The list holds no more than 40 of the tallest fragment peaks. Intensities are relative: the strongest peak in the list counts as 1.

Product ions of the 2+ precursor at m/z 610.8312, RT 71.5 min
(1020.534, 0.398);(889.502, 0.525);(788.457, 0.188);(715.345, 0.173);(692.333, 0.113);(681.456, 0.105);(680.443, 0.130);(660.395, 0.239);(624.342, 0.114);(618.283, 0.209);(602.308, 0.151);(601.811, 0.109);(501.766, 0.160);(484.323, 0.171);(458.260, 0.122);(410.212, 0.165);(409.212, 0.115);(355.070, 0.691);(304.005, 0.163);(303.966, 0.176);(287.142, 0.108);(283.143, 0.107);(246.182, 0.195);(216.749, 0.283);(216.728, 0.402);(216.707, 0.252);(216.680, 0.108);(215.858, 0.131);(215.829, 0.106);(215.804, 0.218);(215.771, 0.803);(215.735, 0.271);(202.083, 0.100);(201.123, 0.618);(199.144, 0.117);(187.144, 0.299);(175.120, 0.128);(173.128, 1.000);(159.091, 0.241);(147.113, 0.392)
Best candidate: SLMTQTLEAVK, probability 0.99
Molecular formula: C52H93N13O18S
Precursor mass error: -0.3 ppm
Bond coverage: 6 of 10
Protein's organism: Bos taurus
Measured neutral mass: 1219.648 Da
Peak assignments:
ion	m/z
y1	147.11
a2	173.13
b2	201.12
y2	246.18
y9-H2O++	501.77
y6	660.40
y7	788.46
y8	889.50
y9	1020.53

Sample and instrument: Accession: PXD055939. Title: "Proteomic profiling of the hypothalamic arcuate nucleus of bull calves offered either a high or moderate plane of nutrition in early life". The sample was prepared from Bos taurus. Recorded for this sample: material: hypothalamic arcuate nucleus. The digest was prepared with trypsin. For these measurements the instrument was Q Exactive HF and fragmentation was done by HCD.